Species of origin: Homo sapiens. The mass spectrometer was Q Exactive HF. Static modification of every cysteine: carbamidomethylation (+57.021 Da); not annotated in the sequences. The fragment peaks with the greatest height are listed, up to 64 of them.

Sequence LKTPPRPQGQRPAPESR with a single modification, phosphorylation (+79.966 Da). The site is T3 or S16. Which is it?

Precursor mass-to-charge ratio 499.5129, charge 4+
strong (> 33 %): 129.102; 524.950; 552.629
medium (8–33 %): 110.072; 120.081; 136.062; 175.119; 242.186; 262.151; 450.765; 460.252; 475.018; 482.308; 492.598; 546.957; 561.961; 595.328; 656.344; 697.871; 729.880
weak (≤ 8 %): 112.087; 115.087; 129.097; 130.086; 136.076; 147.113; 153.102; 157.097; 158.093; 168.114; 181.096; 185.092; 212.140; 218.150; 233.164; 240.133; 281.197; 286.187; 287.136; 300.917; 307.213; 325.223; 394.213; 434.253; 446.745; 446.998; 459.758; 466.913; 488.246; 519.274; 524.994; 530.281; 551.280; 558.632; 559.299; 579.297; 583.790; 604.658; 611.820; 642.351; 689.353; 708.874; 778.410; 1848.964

Looking at y(2) at 262.151, y(14)+++ at 524.950 and y(6) at 656.344, the match is with T3, not with S16. Site assignment: T3 (LKT[Phospho]PPRPQGQRPAPESR).

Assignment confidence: 99%
Peak annotations:
y(1)	175.119
y(2)	262.151
y(4)	488.246
y(6)	656.344
y(11)++	611.820
y(12)+++	460.252
y(13)+++	492.598
y(14)+++	524.950
b(2)	242.186
y(1)-NH3	158.093
y(13)-NH3++	729.880
y(14)-NH3++	778.410
b(3)-H3PO4	325.223
b(9)-H2O++	519.274
b(10)-NH3++	583.790
precursor-H3PO4++++	475.018
R-NH3 immonium	112.087